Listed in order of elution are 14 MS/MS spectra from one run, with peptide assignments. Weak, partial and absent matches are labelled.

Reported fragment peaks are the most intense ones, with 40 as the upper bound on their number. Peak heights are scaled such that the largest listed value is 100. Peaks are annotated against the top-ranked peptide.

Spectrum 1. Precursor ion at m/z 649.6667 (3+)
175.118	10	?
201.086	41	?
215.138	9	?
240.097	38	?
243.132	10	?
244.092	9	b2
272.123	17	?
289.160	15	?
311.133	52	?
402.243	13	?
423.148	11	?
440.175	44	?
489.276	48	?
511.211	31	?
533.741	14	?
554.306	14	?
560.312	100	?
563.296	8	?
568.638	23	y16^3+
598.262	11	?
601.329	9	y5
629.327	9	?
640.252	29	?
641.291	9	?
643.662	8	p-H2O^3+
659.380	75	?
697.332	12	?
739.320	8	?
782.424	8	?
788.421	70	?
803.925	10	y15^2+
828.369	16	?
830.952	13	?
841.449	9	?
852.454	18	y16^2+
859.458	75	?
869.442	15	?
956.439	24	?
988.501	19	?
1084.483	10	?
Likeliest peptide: QDPPSVVVTSHQAPGEK[+43.0058]K
Assignment confidence: less likely, 30%
Other possibilities: QDPPSVVVTSHQAPGEKK[+43.0058] - less likely, 10%
The doubt is over which residue is modified.
Measured neutral mass: 1945.978 Da

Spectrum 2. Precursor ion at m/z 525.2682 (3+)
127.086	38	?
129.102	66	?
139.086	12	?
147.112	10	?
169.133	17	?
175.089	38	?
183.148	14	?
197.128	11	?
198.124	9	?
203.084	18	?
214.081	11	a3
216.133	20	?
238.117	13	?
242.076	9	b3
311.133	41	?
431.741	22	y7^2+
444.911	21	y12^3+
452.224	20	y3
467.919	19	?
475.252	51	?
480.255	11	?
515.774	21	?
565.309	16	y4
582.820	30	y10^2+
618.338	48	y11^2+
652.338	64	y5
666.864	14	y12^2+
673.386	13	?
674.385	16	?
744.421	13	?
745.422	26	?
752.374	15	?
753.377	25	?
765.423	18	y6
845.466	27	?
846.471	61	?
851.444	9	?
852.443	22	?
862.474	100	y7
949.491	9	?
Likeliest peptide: GD[-18.0106]SPASSKPISINYR
Assignment confidence: about even, 50%
Other possibilities: GDS[-18.0106]PASSKPISINYR - about even, 40%
The doubt is over which residue is modified.
Taxon: Homo sapiens
Measured neutral mass: 1572.783 Da

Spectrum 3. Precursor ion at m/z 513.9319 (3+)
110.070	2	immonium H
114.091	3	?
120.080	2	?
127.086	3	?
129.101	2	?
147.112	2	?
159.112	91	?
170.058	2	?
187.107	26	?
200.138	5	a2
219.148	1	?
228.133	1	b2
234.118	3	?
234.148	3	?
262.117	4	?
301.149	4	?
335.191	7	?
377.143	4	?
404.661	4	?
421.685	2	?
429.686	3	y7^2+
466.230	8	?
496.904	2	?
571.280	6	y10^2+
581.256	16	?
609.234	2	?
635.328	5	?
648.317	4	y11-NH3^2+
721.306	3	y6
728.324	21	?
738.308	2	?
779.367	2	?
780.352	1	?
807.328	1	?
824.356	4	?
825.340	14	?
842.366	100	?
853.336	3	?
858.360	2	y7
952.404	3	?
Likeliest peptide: NLK[+43.0058]LGIHEDSTNR
Assignment confidence: less likely, 35%
Measured neutral mass: 1538.774 Da

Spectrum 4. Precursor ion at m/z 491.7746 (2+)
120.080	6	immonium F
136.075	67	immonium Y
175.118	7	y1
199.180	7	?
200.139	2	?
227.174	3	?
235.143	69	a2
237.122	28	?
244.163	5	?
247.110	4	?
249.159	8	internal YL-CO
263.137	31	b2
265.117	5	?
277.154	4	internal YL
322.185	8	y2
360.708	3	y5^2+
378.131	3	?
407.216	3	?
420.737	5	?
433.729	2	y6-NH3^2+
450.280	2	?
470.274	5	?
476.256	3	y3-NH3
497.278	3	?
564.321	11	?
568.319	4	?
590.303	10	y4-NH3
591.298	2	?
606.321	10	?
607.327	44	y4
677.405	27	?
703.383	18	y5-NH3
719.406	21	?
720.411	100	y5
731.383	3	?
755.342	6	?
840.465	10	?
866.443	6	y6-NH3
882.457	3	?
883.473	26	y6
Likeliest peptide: VYLNK[+43.0058]FR
Assignment confidence: more likely than not, 80%
Measured neutral mass: 981.535 Da

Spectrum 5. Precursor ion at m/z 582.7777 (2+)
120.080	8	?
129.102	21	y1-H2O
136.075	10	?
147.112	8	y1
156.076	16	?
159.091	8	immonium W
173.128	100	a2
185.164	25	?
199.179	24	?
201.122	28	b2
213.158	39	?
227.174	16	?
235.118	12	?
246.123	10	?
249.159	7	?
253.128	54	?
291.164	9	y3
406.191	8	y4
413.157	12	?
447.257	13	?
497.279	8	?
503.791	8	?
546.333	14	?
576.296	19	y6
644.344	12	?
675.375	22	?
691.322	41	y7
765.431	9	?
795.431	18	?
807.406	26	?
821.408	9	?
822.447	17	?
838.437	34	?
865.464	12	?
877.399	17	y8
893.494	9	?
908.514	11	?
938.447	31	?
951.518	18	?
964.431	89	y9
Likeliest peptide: SISWDGLDSGK
Assignment confidence: almost certain, 99%
Theoretical neutral mass: 1163.5459 Da
Taxon: Homo sapiens
Measured neutral mass: 1163.541 Da
Specificity: one end was not made by the enzyme

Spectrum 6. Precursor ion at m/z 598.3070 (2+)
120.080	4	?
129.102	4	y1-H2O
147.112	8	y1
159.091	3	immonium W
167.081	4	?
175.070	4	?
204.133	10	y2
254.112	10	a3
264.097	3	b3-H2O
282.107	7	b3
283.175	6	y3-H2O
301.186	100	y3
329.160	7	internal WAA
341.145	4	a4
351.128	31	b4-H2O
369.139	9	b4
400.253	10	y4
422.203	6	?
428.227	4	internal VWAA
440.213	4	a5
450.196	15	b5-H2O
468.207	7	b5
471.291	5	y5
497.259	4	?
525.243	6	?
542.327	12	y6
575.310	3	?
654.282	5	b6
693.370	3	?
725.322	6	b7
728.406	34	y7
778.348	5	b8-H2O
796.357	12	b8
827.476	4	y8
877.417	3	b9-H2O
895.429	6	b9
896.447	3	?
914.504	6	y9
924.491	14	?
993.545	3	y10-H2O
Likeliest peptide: D[-18.0106]SPSVWAAVPGK
Assignment confidence: about even, 50%
Other possibilities: DS[-18.0106]PSVWAAVPGK - about even, 40%
The doubt is over which residue is modified.
Taxon: Homo sapiens
Measured neutral mass: 1194.599 Da

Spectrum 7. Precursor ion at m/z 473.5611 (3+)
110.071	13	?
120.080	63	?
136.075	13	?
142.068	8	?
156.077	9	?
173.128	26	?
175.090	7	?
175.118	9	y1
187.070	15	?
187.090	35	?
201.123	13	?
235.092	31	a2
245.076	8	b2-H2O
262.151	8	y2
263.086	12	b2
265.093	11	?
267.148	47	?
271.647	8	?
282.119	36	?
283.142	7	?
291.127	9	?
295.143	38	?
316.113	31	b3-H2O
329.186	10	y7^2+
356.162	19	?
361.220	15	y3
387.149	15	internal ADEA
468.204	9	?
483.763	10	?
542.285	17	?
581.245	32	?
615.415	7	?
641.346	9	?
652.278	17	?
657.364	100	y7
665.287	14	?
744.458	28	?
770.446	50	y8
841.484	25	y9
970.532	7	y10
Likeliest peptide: MMADEALGS[-18.0106]GLVSR
Assignment confidence: highly likely, 85%
Theoretical neutral mass: 1417.6694 Da
Taxon: Homo sapiens
Measured neutral mass: 1417.661 Da

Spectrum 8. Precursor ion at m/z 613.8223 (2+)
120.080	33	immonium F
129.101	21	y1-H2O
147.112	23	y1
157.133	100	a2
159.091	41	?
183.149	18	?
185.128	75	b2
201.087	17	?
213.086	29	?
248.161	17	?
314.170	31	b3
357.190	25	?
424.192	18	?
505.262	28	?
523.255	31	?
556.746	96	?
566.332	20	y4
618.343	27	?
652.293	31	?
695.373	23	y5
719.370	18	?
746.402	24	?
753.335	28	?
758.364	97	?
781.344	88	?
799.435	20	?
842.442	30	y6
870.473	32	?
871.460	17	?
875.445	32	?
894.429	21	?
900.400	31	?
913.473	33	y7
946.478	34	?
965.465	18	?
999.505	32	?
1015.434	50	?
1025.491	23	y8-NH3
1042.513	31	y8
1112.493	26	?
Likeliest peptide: ALEAFETFK[+43.0058]K
Assignment confidence: highly likely, 90%
Theoretical neutral mass: 1225.6343 Da
Taxon: Homo sapiens
Measured neutral mass: 1225.630 Da

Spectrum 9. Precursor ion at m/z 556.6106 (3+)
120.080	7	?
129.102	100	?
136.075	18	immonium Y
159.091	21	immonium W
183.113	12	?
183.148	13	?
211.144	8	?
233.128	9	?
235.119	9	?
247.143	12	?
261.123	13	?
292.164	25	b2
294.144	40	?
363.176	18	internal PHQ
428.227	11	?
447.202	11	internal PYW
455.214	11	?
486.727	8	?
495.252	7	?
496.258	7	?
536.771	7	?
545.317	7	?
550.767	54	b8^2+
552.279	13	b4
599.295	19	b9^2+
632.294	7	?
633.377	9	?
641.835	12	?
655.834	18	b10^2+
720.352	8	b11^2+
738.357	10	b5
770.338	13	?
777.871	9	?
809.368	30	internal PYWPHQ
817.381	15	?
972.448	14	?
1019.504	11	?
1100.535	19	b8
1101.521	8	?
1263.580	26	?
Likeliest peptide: KYPYWPHQPIEN[-17.0265]L
Assignment confidence: more likely than not, 75%
Measured neutral mass: 1666.810 Da

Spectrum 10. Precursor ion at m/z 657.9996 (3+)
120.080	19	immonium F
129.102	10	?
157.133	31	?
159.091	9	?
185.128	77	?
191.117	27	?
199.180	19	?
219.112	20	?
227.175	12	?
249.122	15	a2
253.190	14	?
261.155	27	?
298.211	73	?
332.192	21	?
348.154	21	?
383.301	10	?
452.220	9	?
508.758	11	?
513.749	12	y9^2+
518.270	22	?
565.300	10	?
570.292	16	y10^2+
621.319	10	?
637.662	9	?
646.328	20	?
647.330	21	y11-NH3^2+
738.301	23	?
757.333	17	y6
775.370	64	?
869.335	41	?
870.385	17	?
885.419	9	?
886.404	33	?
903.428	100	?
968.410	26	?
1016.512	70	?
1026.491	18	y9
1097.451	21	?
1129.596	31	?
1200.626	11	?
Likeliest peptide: EFGTNIK[+43.0058]LGVIEDHSNR
Assignment confidence: less likely, 35%
Measured neutral mass: 1970.977 Da

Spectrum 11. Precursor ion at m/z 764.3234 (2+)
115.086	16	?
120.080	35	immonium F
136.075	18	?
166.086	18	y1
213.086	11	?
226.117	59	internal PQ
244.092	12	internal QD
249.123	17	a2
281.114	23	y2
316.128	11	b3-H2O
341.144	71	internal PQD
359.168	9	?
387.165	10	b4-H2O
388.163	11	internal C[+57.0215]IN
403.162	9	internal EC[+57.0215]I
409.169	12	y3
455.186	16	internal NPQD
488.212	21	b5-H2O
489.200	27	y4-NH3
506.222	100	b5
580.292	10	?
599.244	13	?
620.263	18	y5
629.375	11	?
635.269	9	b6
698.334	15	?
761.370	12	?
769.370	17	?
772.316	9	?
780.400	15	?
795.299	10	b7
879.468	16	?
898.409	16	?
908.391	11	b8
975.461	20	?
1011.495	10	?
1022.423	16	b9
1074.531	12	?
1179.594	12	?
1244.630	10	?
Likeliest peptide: EFGATEC[+57.0215]INPQDF
Assignment confidence: almost certain, 99%
Theoretical neutral mass: 1526.6348 Da
Taxon: Homo sapiens
Measured neutral mass: 1526.632 Da
Specificity: one end was not made by the enzyme

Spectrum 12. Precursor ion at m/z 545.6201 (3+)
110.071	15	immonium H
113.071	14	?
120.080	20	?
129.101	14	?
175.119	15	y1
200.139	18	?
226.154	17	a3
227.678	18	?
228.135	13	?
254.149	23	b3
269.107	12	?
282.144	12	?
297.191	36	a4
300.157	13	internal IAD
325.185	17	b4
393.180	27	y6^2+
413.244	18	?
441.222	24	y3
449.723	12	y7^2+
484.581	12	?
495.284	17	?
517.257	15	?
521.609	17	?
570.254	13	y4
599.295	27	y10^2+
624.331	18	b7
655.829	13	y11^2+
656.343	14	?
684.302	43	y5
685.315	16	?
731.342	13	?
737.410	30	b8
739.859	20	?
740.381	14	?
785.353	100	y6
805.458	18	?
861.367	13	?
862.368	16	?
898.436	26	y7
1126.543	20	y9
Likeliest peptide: ALS[-18.0106]AIADLLTNEHER
Assignment confidence: highly likely, 85%
Theoretical neutral mass: 1633.8424 Da
Taxon: Homo sapiens
Measured neutral mass: 1633.838 Da

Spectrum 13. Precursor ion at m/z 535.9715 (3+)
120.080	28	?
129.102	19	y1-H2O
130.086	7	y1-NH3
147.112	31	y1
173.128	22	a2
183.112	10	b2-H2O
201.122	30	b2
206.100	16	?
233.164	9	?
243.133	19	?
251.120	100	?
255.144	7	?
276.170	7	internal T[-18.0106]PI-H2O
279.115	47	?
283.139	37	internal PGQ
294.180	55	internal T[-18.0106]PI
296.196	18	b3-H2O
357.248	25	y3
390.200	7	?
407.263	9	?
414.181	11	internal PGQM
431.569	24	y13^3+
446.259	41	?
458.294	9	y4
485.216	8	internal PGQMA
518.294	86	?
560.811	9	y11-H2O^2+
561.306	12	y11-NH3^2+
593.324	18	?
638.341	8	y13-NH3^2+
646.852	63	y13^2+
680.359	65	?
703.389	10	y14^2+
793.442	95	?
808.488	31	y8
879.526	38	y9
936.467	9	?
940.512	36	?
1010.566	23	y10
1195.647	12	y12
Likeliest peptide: ISLPGQMAGT[-18.0106]PITPLK
Assignment confidence: more likely than not, 80%
Other possibilities: ISLPGQMAGTPIT[-18.0106]PLK - less likely, 5%
The doubt is over which residue is modified.
Taxon: Homo sapiens
Measured neutral mass: 1604.893 Da

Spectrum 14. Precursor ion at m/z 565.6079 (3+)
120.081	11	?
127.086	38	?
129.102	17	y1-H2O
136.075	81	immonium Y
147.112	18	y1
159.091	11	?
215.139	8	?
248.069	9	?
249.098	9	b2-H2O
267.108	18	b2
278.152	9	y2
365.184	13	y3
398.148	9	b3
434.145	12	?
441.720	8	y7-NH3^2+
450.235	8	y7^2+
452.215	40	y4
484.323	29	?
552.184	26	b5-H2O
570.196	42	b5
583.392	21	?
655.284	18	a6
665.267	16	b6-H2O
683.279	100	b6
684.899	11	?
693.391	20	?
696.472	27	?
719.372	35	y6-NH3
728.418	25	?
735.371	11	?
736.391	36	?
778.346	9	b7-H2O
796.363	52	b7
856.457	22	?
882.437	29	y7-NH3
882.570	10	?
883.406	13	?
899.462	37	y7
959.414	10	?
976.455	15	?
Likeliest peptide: EHMGDILYK[+43.0058]LSSMK
Assignment confidence: highly likely, 90%
Theoretical neutral mass: 1693.8168 Da
Taxon: Homo sapiens
Measured neutral mass: 1693.802 Da

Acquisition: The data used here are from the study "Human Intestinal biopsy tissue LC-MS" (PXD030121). Biological source: Homo sapiens. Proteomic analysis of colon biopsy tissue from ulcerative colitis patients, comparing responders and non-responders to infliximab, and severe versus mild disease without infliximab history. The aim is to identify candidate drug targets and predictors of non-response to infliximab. Experimental condition: material: colon biopsy tissue; clinical group: severe ulcerative colitis; treatment: none (no infliximab history). The proteins were cleaved with trypsin. Acquired on Orbitrap Exploris 480 with HCD.